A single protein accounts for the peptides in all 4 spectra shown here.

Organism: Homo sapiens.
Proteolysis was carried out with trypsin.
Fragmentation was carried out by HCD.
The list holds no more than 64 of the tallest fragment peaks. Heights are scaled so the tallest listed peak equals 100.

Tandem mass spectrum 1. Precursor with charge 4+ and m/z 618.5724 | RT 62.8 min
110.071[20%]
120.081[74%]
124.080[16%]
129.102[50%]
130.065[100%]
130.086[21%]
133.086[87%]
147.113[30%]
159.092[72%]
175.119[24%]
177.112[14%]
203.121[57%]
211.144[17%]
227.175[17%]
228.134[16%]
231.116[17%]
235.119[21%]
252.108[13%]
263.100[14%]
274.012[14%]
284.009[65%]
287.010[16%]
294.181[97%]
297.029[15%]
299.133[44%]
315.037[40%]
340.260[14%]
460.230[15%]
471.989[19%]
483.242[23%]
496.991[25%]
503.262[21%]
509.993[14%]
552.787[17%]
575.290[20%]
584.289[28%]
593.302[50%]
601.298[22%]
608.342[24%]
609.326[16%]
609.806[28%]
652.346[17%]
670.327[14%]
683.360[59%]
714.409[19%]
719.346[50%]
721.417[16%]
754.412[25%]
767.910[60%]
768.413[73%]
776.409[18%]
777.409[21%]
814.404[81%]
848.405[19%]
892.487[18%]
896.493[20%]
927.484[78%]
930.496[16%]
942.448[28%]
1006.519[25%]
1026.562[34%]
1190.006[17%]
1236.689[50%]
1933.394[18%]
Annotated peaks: 175.12 (y1 +R) | 483.24 (y4 +GNH) | 584.29 (y5 +T) | 683.36 (y6 +V) | 814.40 (y7 +M) | 927.48 (y8 +I) | 1026.56 (y9 +V) | 1236.69 (y11 +PL) | 767.91 (y14++ +PSN) | 235.12 (b2 +PH) | 593.30 (b6) | 575.29 (b6-H2O) | 848.41 (b8-H2O) | 460.23 (b9-H2O++) | 299.13 (internal PSN) | 608.34 (internal PSNPLV) | 110.07 (immonium H) | 159.09 (immonium W) | 768.41 (y14++ isotope)
Top hit: PHSLTGWSAPSNPLVIMVTGNHR
Confidence: very strong
Other contenders: none close

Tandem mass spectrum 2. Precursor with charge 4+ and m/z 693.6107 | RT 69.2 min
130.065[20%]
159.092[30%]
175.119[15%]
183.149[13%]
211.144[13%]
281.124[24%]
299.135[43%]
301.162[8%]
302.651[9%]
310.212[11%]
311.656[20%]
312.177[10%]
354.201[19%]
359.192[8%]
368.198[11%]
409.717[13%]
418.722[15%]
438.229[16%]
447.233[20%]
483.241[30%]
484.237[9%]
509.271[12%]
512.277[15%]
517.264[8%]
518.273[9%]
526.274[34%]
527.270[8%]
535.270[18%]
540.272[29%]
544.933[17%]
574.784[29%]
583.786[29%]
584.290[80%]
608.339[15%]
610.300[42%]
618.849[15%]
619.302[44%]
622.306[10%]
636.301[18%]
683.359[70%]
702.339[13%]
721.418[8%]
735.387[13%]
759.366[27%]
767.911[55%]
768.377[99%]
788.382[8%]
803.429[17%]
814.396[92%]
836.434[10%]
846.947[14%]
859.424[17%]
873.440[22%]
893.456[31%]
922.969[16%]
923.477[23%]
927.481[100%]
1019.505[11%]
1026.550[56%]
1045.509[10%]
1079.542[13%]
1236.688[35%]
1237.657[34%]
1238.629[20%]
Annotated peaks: 175.12 (y1 +R) | 312.18 (y2 +H) | 483.24 (y4 +GN) | 584.29 (y5 +T) | 683.36 (y6 +V) | 814.40 (y7 +M) | 927.48 (y8 +I) | 1026.55 (y9 +V) | 1236.69 (y11 +PL) | 618.85 (y11++) | 767.91 (y14++ +PSN) | 512.28 (y14+++) | 803.43 (y15++ +A) | 846.95 (y16++ +S) | 301.16 (b3 +GSR) | 535.27 (b5 +PH) | 622.31 (b6 +S) | 311.66 (b6++) | 735.39 (b7 +L) | 368.20 (b7++) | 836.43 (b8 +T) | 418.72 (b8++) | 893.46 (b9 +G) | 447.23 (b9++) | 1079.54 (b10 +W) | 540.27 (b10++) | 583.79 (b11++ +S) | 619.30 (b12++ +A) | 768.38 (b15++ +PSN) | 544.93 (b16+++ +P) | 873.44 (b17++ +L) | 922.97 (b18++ +V) | 517.26 (b5-H2O) | 302.65 (b6-H2O++) | 359.19 (b7-H2O++) | 409.72 (b8-H2O++) | 438.23 (b9-H2O++) | 574.78 (b11-H2O++) | 610.30 (b12-H2O++) | 702.34 (b14-H2O++) | 759.37 (b15-H2O++) | 183.15 (internal PL-CO) | 211.14 (internal PL) | 281.12 (internal PSN-H2O) | 299.14 (internal PSN) | 310.21 (internal PLV) | 509.27 (internal PSNPL) | 608.34 (internal PSNPLV) | 159.09 (immonium W) | 923.48 (b18++ isotope)
Top hit: GSRPHSLTGWSAPSNPLVIMVTGNHR
Confidence: very strong
Other contenders: none close

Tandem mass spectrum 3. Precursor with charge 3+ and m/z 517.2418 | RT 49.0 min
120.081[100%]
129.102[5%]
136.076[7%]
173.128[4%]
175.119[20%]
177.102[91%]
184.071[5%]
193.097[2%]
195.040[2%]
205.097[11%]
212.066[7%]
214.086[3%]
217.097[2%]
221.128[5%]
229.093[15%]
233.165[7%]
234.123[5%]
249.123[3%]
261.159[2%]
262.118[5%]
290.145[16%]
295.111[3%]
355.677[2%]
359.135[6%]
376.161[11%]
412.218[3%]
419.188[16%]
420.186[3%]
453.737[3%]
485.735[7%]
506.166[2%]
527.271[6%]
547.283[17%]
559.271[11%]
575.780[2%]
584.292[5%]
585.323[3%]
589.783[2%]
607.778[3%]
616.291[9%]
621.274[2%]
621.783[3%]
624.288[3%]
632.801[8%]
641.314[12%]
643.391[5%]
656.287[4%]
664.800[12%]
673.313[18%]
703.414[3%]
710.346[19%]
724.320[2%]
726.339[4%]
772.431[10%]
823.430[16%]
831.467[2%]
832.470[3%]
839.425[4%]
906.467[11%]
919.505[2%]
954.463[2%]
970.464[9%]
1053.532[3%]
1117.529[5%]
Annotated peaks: 175.12 (y1 +R) | 290.15 (y2 +D) | 419.19 (y3 +E) | 547.28 (y4 +K) | 710.35 (y5 +Y) | 355.68 (y5++) | 823.43 (y6 +L) | 412.22 (y6++) | 970.46 (y7 +M[Oxidation]) | 485.74 (y7++) | 1117.53 (y8 +F) | 559.27 (y8++) | 616.29 (y9++ +N) | 673.31 (y10++ +N) | 205.10 (b2 +GF) | 906.47 (y7-CH4SO) | 453.74 (y7-CH4SO++) | 1053.53 (y8-CH4SO) | 527.27 (y8-CH4SO++) | 584.29 (y9-CH4SO++) | 607.78 (y9-NH3++) | 641.31 (y10-CH4SO++) | 664.80 (y10-NH3++) | 621.78 (b10-H2O++) | 177.10 (a2) | 229.09 (internal NN) | 234.12 (internal FN-CO) | 262.12 (internal FN) | 295.11 (internal FM[Oxidation]) | 376.16 (internal FNN) | 120.08 (immonium F) | 136.08 (immonium Y)
Top hit: GFNNFM[Oxidation]LYKEDR
Confidence: very strong
Other contenders: none close

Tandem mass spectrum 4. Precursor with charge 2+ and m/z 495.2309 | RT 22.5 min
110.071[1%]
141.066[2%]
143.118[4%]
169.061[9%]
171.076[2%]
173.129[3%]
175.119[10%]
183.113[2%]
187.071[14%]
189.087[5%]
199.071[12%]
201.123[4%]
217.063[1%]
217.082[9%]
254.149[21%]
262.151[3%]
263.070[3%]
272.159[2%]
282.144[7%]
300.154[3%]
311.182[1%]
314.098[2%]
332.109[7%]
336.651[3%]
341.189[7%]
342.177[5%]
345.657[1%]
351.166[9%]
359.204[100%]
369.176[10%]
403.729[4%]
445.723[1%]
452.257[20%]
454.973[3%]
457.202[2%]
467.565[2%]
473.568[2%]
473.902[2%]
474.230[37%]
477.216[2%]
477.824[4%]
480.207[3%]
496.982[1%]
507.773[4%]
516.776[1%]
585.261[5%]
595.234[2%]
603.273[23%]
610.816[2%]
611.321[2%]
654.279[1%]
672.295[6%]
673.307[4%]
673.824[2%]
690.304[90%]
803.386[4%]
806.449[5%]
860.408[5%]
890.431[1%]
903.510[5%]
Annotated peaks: 175.12 (y1 +R) | 262.15 (y2 +S) | 359.20 (y3 +P) | 474.23 (y4 +D) | 603.27 (y5 +E) | 690.30 (y6 +S) | 345.66 (y6++) | 803.39 (y7 +I) | 860.41 (y8 +G) | 187.07 (b2 +EG) | 300.15 (b3 +I) | 341.19 (y3-H2O) | 342.18 (y3-NH3) | 457.20 (y4-NH3) | 585.26 (y5-H2O) | 672.30 (y6-H2O) | 336.65 (y6-H2O++) | 169.06 (b2-H2O) | 282.14 (b3-H2O) | 369.18 (b4-H2O) | 272.16 (a3) | 173.13 (internal IS-CO) | 183.11 (internal IS-H2O) | 189.09 (internal SE-CO) | 199.07 (internal SE-H2O) | 201.12 (internal IS) | 217.08 (internal SE) | 314.10 (internal SED-H2O) | 332.11 (internal SED)
Top hit: EGISEDPSR
Confidence: very strong
Other contenders: none close

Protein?
Killer cell immunoglobulin-like receptor 3DL2 (KIR3DL2, P43630).

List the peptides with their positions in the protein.
GFNNFMLYKEDR (54-65), GSRPHSLTGWSAPSNPLVIMVTGNHR (97-122), PHSLTGWSAPSNPLVIMVTGNHR (100-122), EGISEDPSR (158-166).

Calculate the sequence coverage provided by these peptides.
Together they cover 47 out of 455 residues (10%).